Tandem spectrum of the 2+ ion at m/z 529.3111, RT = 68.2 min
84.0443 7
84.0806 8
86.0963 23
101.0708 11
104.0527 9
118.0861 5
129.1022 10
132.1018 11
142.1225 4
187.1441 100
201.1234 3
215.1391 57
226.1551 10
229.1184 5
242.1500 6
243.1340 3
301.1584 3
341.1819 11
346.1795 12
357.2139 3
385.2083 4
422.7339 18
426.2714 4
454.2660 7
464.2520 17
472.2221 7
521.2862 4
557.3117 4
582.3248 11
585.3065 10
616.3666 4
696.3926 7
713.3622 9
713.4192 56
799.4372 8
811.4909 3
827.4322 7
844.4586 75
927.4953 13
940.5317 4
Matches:
#1 LGLATLLEEV 30%
#2 KLVEVIEEV 25%
#3 TLLLSSPVEV 5%
Another sequence also explains some of the peaks.
Assigned peaks (top candidate): [(118.0861, "y_1 +V"), (811.4909, "b_8"), (940.5317, "b_9 +E"), (229.1184, "y_2-18"), (84.0443, "E-18 immonium"), (86.0963, "L/I immonium")]
Probable second peptide in the scan: TIMPKDIQL/2 at m/z 529.80, with y_1 132.1018, b_2 215.1391, b_3 346.1795, y_5 616.3666, y_6 713.4192, b_7 799.4372, y_7 844.4586, b_8 927.4953

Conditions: This sample is of Homo sapiens origin. Experimental condition: run type: fraction series; strain: SK-N-MC expressing HLA-A*02:01; material: cells; health: Ewing sarcoma; treatment: interferon gamma; dose: 100 IU/mL; time: 24 h; extract: HLA class I peptides (bb7.2 immunoprecipitation); fraction: 2. Proteolytic digestion was not part of the sample preparation. Fragmentation by HCD; spectra measured on Orbitrap Fusion.